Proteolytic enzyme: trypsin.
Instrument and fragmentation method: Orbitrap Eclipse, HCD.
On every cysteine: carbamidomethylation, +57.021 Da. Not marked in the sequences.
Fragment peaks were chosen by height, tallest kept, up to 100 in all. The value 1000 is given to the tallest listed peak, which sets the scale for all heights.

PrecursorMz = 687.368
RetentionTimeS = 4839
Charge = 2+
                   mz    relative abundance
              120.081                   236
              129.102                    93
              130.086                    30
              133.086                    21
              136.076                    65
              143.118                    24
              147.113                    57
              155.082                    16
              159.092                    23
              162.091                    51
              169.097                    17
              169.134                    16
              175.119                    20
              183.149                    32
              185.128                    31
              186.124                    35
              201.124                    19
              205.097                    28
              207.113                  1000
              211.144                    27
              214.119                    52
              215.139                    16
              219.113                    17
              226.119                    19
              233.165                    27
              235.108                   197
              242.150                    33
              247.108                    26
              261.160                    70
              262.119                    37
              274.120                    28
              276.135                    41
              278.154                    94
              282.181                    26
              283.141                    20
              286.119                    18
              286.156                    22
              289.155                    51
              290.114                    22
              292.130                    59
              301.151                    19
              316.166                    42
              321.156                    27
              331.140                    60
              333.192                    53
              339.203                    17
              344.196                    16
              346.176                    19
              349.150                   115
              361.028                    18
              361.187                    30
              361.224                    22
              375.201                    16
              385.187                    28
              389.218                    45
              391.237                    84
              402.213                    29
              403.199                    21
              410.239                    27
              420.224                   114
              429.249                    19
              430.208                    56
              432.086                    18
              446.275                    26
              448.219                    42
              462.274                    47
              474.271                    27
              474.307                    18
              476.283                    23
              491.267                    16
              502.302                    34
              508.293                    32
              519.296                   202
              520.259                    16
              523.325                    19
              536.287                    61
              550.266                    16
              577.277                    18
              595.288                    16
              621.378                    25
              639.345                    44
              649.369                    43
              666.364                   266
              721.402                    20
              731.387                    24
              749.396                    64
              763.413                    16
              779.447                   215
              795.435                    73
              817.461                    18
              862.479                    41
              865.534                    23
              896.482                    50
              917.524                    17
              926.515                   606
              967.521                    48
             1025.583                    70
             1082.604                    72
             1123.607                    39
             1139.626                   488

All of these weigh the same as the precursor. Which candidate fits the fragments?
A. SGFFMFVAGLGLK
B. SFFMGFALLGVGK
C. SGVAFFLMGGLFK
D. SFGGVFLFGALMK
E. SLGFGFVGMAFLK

SFGGVFLFGALMK, candidate D.

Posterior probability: 99%
Peak identities: 147.113 = y1; 278.154 = y2; 391.237 = y3; 462.274 = y4; 519.296 = y5; 666.364 = y6; 779.447 = y7; 926.515 = y8; 1025.583 = y9; 1082.604 = y10; 1139.626 = y11; 235.108 = b2; 292.130 = b3; 349.150 = b4; 448.219 = b5; 595.288 = b6; 129.102 = y1-H2O; 130.086 = y1-NH3; 274.120 = b3-H2O; 331.140 = b4-H2O; 430.208 = b5-H2O; 577.277 = b6-H2O; 207.113 = a2; 321.156 = a4; 420.224 = a5; 185.128 = int AL; 205.097 = int FG; 214.119 = int GGV; 233.165 = int FL-CO; 242.150 = int GAL; 261.160 = int FL; 262.119 = int FGG; 276.135 = int FGA; 316.166 = int ALM; 361.187 = int FGGV; 389.218 = int LFGA; 120.081 = imm. F